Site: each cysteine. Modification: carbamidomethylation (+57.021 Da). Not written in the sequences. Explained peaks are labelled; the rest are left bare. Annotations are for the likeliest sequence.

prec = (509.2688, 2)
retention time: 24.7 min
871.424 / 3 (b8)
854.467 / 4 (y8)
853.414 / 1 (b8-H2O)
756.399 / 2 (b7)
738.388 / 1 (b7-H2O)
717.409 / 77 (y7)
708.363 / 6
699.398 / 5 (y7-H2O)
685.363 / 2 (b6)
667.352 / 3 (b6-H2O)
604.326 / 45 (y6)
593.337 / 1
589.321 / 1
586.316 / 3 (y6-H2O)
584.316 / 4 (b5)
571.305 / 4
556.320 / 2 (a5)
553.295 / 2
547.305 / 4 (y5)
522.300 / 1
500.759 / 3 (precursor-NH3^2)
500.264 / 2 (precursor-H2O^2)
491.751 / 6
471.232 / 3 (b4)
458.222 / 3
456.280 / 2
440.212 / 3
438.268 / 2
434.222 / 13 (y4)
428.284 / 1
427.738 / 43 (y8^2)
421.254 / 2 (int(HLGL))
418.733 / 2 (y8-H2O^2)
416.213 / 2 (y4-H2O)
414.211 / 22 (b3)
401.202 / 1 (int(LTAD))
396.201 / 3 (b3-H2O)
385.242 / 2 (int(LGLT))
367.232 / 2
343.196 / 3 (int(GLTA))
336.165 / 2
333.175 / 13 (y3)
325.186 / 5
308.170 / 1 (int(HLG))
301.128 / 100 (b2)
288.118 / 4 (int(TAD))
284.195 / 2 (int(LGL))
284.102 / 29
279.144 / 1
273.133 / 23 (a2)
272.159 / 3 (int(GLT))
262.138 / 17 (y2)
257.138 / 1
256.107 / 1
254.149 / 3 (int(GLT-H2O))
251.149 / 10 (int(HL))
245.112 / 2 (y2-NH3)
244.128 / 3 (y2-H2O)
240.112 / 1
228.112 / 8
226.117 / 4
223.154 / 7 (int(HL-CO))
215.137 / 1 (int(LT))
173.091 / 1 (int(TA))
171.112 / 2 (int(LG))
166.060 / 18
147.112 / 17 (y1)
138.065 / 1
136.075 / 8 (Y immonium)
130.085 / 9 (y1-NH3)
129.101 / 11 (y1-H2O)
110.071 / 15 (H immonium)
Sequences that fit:
#1 YHLGLTADK: 0.99
Chemical formula: C46H72N12O14 | Mass error: -5.9 ppm | Neutral mass: 1016.523 Da | Stretches of unproven order: none

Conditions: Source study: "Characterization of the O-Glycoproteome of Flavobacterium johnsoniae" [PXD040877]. The sample derives from Flavobacterium johnsoniae UW101. Sample details: strain: UW101; material: soluble fraction; extract: SDS-PAGE gel bands, trypsin digest. For digestion, trypsin was used. Spectrometer: Orbitrap Fusion Lumos.